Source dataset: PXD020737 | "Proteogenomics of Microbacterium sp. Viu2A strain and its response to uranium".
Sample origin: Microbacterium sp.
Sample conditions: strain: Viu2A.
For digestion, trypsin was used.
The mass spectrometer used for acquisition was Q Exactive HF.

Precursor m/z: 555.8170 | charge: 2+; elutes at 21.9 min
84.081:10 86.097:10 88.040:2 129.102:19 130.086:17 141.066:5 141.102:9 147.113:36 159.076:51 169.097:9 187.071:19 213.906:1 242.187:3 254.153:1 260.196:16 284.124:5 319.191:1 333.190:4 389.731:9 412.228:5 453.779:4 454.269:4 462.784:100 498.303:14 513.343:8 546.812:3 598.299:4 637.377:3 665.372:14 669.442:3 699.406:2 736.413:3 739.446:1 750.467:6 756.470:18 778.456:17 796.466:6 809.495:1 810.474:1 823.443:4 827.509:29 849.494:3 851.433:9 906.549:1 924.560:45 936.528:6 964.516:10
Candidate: DAPASRPGVLK 99%
PTMs: none
Chemical formula: C48H83N15O15
Theoretical neutral mass: 1109.6193 Da
Precursor error: +0.1 ppm
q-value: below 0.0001
Source protein: 50S ribosomal protein L15 (rplO, A0ACD4B4E9)
Order not shown by the fragments: P7-V9
Marked peaks: imm K-17 (84.08) | imm L/I (86.10) | a1 (88.04) | y1-18 (129.10) | y1-17 (130.09) | internal AP-28 (141.10) | y1 (147.11) | a2 (159.08) | internal AP (169.10) | b2 (187.07) | y2-18 (242.19) | y2 (260.20) | b3 (284.12) | internal PASR (412.23) | y9-18^2 (453.78) | y9-17^2 (454.27) | y9^2 (462.78) | y10^2 (498.30) | y5 (513.34) | precursor-18^2 (546.81) | b6 (598.30) | y6 (669.44) | y7-17 (739.45) | y7 (756.47) | y8-18 (809.50) | y8-17 (810.47) | a9 (823.44) | y8 (827.51) | b9 (851.43) | y9-18 (906.55) | y9 (924.56) | a10 (936.53) | b10 (964.52)